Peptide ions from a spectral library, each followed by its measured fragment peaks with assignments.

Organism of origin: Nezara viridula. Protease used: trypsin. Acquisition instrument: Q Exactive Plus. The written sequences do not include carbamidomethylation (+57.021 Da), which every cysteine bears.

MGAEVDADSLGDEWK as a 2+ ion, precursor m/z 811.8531
129.066	105	GA internal
129.102	32	y1-H2O+
130.065	28	?
130.086	47	y1-NH3+
132.081	56	?
147.113	90	y1+
159.091	70	immonium W
161.074	39	a2+
173.092	38	AE-CO internal
183.113	30	SL-H2O internal
187.087	15	?
189.069	364	b2+
201.069	12	?
201.087	200	AE internal
201.123	44	SL internal
216.113	74	?
229.117	30	EV internal
232.111	15	a3+
244.110	96	?
258.108	243	GAE internal
260.106	527	b3+
296.125	13	?
300.154	77	AEV internal
301.113	26	?
302.098	14	DAD internal
313.149	47	?
326.111	54	?
329.181	43	?
333.193	199	y2+
343.144	12	?
344.130	13	?
357.176	126	GAEV internal
359.134	44	?
359.175	14	?
361.153	135	a4+
371.134	36	b4-H2O+
376.160	11	?
389.149	420	b4+
395.191	14	?
397.170	16	?
399.169	28	?
412.216	28	?
415.181	30	AEVD internal
432.245	37	?
443.195	79	?
444.224	75	y3-H2O+
454.193	15	?
460.222	110	a5+
462.235	94	y3+
472.204	16	?
488.221	91	b5+
502.215	12	?
504.173	12	?
543.244	14	?
559.243	17	?
575.210	15	?
577.259	61	y4+
585.232	14	b6-H2O+
592.274	46	?
599.227	27	?
601.251	11	?
603.245	54	b6+
617.783	12	y11++
623.779	15	?
634.283	290	y5+
640.272	11	?
656.268	11	b7-H2O+
672.781	13	?
674.277	31	b7+
723.316	35	?
747.367	124	y6+
773.333	11	?
785.304	13	?
802.854	12	parent-H2O++
803.310	58	?
834.397	339	y7+
837.362	67	?
902.370	16	?
931.418	11	y8-H2O+
949.425	292	y8+
966.398	128	?
971.394	14	?
989.389	15	?
1020.463	359	y9+
1079.484	35	?
1117.487	32	y10-H2O+
1118.467	28	y10-NH3+
1135.488	999	y10+
1136.754	12	?
1216.559	26	?
1234.558	533	y11+
1247.543	29	?
1264.569	13	?
1290.521	12	b13+
1345.597	37	y12-H2O+
1363.596	166	y12+
1379.589	38	?
1380.620	14	?
1434.635	49	y13+
1491.655	86	y14+
Conf.: almost certain

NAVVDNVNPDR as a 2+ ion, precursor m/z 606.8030
84.081	148	?
86.097	114	?
87.056	71	a1+
88.040	71	immonium D
102.055	15	?
104.053	71	?
110.071	18	?
113.071	30	?
115.050	25	?
120.080	15	?
126.083	22	?
126.091	416	?
129.102	93	?
132.077	70	?
136.075	27	?
141.066	95	?
143.118	69	AV-CO internal
147.112	45	?
158.092	398	a2+
159.093	26	?
171.112	22	AV internal
171.149	89	VV-CO internal
172.116	24	?
175.119	278	y1+
183.112	20	?
186.087	559	b2+
199.144	18	VV internal
200.139	44	?
201.123	126	?
212.959	14	?
214.118	13	NV internal
217.137	138	?
226.118	57	?
228.134	73	?
229.117	91	?
240.133	46	?
245.131	48	?
256.129	14	?
257.160	79	a3+
258.160	79	?
267.144	91	b3-H2O+
268.128	119	b3-NH3+
285.155	999	b3+
302.181	28	?
313.149	25	?
342.176	134	?
353.218	48	?
353.673	94	?
359.173	28	?
370.170	24	y3-NH3+
384.223	20	b4+
387.198	161	y3+
427.267	90	?
428.212	24	VVDN internal
455.261	77	?
463.722	43	?
473.281	66	?
480.241	17	?
484.215	25	y4-NH3+
494.268	17	?
501.241	177	y4+
505.770	16	?
510.229	19	?
512.283	17	?
514.763	16	?
529.273	19	?
530.304	298	?
548.278	29	?
549.326	20	?
549.823	24	?
597.339	100	?
600.310	73	y5+
609.281	26	?
647.349	22	?
664.373	50	?
679.316	58	?
700.410	111	?
706.342	185	?
714.351	269	y6+
757.430	485	?
780.363	57	?
781.363	99	?
812.352	24	y7-NH3+
829.378	665	y7+
851.399	23	?
852.405	50	?
853.395	18	?
870.520	112	?
871.511	51	?
911.414	26	y8-NH3+
926.434	82	?
927.538	330	?
928.436	894	?
965.436	49	?
966.444	130	?
1027.515	299	y9+
1108.526	47	?
Conf.: almost certain

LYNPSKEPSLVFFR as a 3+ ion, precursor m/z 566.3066
120.081	238	immonium F
129.102	229	?
130.064	38	?
133.086	203	?
136.075	802	immonium Y
167.080	34	PS-H2O internal
175.119	168	y1+
177.112	102	?
183.112	28	SL-H2O internal
185.092	132	PS internal
185.164	61	LV-CO internal
195.075	34	?
197.129	28	?
199.179	27	?
201.123	46	SL internal
212.103	159	NP internal
213.087	29	?
213.159	125	LV internal
216.133	101	SK internal
233.092	32	?
233.164	57	?
234.124	131	?
249.159	882	a2+
261.159	36	?
277.154	349	b2+
278.112	57	YN internal
299.135	32	NPS internal
305.159	33	y2-NH3+
312.227	33	?
313.186	138	PSK internal
322.186	49	y2+
325.151	39	?
391.194	45	b3+
424.220	97	?
433.247	60	y7++
442.229	207	PSKE internal
469.253	341	y3+
538.257	37	?
556.269	35	?
561.813	41	y9++
564.312	40	?
568.320	293	y4+
605.332	59	y10++
612.832	34	?
644.856	55	y11-H2O++
653.861	380	y11++
663.378	54	?
681.406	53	y5+
701.872	38	y12-H2O++
702.368	64	y12-NH3++
706.350	55	?
710.885	207	y12++
718.865	63	?
719.368	97	?
768.436	120	y6+
797.894	42	?
819.451	121	?
865.491	999	y7+
870.501	37	?
918.501	51	?
920.523	39	?
994.533	348	y8+
1122.624	106	y9+
1209.658	102	y10+
Conf.: almost certain

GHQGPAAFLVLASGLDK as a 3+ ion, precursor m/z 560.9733
120.081	909	immonium F
129.102	166	y1-H2O+
130.086	51	y1-NH3+
133.085	61	?
147.112	94	y1+
159.091	62	?
185.164	221	LV-CO internal
213.159	101	LV internal
216.098	51	ASG internal
258.144	50	SGL internal
261.159	52	FL internal
262.139	286	y2+
315.146	94	?
361.177	82	?
369.685	94	?
373.170	58	SGLD internal
383.684	179	b8++
432.243	203	y4+
440.225	290	b9++
486.778	57	?
503.792	160	?
519.277	626	y5+
529.337	360	?
575.330	54	?
590.313	999	y6+
619.295	348	b7+
628.399	94	?
642.323	212	?
687.359	58	?
689.414	75	?
703.396	966	y7+
766.361	761	b8+
802.463	648	y8+
810.437	83	?
879.446	618	b9+
909.513	71	?
915.553	213	y9+
939.456	89	?
978.518	264	b10+
1053.552	68	?
Conf.: almost certain